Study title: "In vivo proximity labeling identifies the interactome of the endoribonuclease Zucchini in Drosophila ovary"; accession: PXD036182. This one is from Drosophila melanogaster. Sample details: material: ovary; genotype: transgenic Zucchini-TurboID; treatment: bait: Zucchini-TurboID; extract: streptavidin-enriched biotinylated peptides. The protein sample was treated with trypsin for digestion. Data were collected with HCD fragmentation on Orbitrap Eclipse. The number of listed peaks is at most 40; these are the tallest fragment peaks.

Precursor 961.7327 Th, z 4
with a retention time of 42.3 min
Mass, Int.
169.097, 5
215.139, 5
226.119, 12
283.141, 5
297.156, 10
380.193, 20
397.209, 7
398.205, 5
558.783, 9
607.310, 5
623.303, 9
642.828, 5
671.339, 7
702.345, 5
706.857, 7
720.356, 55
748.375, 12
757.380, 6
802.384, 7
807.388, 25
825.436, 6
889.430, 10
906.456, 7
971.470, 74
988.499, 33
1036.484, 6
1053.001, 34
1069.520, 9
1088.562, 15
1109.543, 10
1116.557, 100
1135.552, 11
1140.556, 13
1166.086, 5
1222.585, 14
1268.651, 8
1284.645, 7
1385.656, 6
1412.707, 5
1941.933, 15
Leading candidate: AGYGPRWTVQPAGATLLYPGQNNYKAYVSPPEYSK, confident
Mods: none; Chemical formula: C178H259N45O51; Monoisotopic mass: 3842.9057 Da; Matched intensity: 88%; Protein match: Chorion protein S19 (Cp19, P07186); Organism: Drosophila melanogaster; Precursor neutral mass: 3842.902 Da; Order taken from the database: A1-T8, P19-Y24, P31-E32, Y33-K35
Explained peaks: {"int. PA": 169.097, "int. TL": 215.139, "int. QP": 226.119, "int. PGQ": 283.141, "int. QPA": 297.156, "y3": 397.209, "int. PAGAT": 398.205, "b10 2+": 558.783, "b11 2+": 607.310, "y5": 623.303, "b12 2+": 642.828, "b13 2+": 671.339, "b14 2+": 706.857, "y6": 720.356, "b15-H2O 2+": 748.375, "b15 2+": 757.380, "y7": 807.388, "b8": 889.430, "y8": 906.456, "y17 2+": 971.470, "b9": 988.499, "y18 2+": 1053.001, "y9": 1069.520, "a10": 1088.562, "y19 2+": 1109.543, "b10": 1116.557, "y10": 1140.556, "y20 2+": 1166.086, "y11": 1268.651, "b12": 1284.645, "b14": 1412.707, "y17": 1941.933}